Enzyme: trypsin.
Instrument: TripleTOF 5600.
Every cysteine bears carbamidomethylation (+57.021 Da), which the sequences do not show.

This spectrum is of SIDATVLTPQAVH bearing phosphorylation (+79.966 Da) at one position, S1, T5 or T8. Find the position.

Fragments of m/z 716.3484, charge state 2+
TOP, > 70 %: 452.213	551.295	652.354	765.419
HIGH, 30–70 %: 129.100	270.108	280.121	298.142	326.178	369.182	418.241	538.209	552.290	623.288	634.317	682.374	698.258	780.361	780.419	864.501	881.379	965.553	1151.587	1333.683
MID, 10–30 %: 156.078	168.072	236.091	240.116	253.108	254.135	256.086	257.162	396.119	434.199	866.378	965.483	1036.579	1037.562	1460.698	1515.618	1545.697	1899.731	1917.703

The modification resides on S1; written in full, S(ph)IDATVLTPQAVH. Checked against b_3 at 396.119, y_9 at 965.553 and y_11 at 1151.587: S1 fits, no fit for T5. Take y_6 at 652.354, y_7 at 765.419 and b_7 at 780.361: this evidence fits S1 and not T8.

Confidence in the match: 99%
Matched peaks: 156.078 y_1, 298.142 b_3-H3PO4, 326.178 y_3, 369.182 b_4-H3PO4, 396.119 b_3, 551.295 y_5, 652.354 y_6, 682.374 b_7-H3PO4, 765.419 y_7, 780.361 b_7, 864.501 y_8, 965.553 y_9, 1036.579 y_10, 1151.587 y_11